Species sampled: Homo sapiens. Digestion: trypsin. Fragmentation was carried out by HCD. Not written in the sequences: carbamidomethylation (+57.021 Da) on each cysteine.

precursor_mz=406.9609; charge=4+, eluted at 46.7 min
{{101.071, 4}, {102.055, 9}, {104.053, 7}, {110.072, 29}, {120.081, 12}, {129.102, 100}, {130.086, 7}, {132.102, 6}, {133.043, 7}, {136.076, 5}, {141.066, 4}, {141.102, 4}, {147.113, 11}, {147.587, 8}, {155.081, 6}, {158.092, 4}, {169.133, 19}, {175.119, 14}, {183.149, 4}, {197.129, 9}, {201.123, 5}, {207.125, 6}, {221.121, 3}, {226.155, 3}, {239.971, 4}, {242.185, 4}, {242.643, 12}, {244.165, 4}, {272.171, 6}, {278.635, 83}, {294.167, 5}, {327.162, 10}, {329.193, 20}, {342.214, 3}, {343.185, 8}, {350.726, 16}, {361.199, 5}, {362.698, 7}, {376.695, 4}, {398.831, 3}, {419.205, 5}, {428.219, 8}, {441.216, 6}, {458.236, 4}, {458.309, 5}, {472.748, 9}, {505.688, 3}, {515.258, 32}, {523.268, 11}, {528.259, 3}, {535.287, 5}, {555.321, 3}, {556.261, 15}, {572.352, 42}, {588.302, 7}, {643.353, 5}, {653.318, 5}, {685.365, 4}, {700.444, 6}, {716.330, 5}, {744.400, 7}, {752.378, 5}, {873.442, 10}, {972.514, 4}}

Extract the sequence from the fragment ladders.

Neutral precursor mass: 1623.814 Da, from m/z 406.9609 at charge 4+.

Stepping through the y ions from the C-terminus, beginning from water plus a proton (19.018):
y1 175.119: +156.101 = R
y2 272.171: +97.052 = P
y3 329.193: +57.022 = G
y4 458.236: +129.043 = E
y5 515.258: +57.022 = G
y6 643.353: +128.095 = K
y7 744.400: +101.047 = T
y8 873.442: +129.042 = E
y9 972.514: +99.072 = V
Final y -> MH+: 652.31 = a gap (residues unknown)

b series read N-terminus first; origin at a proton (1.007):
b2 294.167: +293.160 = perhaps H + R (order unknown)
b4 556.261: +262.094 = perhaps D + F, or M + M (order unknown)
b5 653.318: +97.057 = P
b6 752.378: +99.060 = V

Putting the steps together: <gap 293.160><gap 262.094>PVETKGEGPR. This is not a full sequence.

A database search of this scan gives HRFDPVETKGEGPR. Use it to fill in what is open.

293.160 Da is HR, whose residues add up to 293.160.
262.094 Da is FD, whose residues add up to 262.095.
The whole peptide comes to 1623.812 Da, against 1623.814 measured.

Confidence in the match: confident
Fragment assignments: 278.635 = b4 2+; 515.258 = y5; 110.072 = immonium H; 329.193 = y3; 169.133 = internal-PV-CO; 556.261 = b4; 175.119 = y1; 120.081 = immonium F; 873.442 = y8; 327.162 = b5 2+; 102.055 = immonium E; 197.129 = internal-PV; 428.219 = y8-H2O 2+; 147.587 = b2 2+; 744.400 = y7; 155.081 = internal-GP; 272.171 = y2; 441.216 = b7 2+; 419.205 = internal-RFD; 653.318 = b5; 535.287 = y10 2+; 294.167 = b2; 752.378 = b6; 643.353 = y6; 972.514 = y9; 376.695 = b6 2+; 458.236 = y4; 158.092 = y1-NH3; 221.121 = b3 2+